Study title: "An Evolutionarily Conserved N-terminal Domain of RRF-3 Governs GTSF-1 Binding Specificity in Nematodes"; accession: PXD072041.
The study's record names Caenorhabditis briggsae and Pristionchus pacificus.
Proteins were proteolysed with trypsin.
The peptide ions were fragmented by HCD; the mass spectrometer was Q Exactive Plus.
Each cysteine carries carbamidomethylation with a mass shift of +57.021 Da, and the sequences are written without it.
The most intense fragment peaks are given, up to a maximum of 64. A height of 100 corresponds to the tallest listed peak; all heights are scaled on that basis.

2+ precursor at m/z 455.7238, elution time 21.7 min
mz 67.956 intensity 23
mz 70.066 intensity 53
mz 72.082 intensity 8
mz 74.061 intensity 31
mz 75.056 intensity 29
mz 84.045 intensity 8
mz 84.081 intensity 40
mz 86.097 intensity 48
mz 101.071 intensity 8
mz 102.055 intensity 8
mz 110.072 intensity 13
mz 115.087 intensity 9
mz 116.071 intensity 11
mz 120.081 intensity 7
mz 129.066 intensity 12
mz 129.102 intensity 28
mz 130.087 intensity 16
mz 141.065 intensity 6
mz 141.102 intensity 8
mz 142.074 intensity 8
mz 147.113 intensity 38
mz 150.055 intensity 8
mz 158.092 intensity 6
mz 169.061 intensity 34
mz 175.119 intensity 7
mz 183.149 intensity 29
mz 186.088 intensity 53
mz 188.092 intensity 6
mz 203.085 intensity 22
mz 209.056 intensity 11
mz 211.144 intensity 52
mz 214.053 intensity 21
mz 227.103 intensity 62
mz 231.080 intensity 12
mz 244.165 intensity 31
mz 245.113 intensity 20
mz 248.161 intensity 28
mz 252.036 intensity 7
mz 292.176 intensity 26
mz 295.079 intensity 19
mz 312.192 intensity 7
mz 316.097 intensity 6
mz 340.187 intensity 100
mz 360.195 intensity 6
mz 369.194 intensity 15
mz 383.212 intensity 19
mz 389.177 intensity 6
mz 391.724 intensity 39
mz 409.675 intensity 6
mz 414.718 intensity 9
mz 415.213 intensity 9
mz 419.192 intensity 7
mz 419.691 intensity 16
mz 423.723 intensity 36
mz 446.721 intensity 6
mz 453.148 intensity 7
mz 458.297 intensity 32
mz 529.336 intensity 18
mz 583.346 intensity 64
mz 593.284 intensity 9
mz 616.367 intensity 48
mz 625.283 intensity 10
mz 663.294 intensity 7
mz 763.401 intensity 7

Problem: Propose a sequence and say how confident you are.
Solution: M[Oxidation]M[Oxidation]SAPLTK (confidence 0.99)

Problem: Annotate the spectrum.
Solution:
  70.066 imm P
  74.061 imm T
  84.081 imm K-NH3
  86.097 imm L/I
  129.102 y1-H2O
  130.087 y1-NH3
  147.113 y1
  231.080 b2-CH4SO
  248.161 y2
  295.079 b2
  312.192 int PLT
  423.723 prec-CH4SO^2+
  446.721 prec-H2O^2+
  453.148 b4
  458.297 y4
  529.336 y5
  616.367 y6
  763.401 y7

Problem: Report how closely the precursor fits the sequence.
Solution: The computed m/z is 455.7223; the error is therefore +3.4 ppm.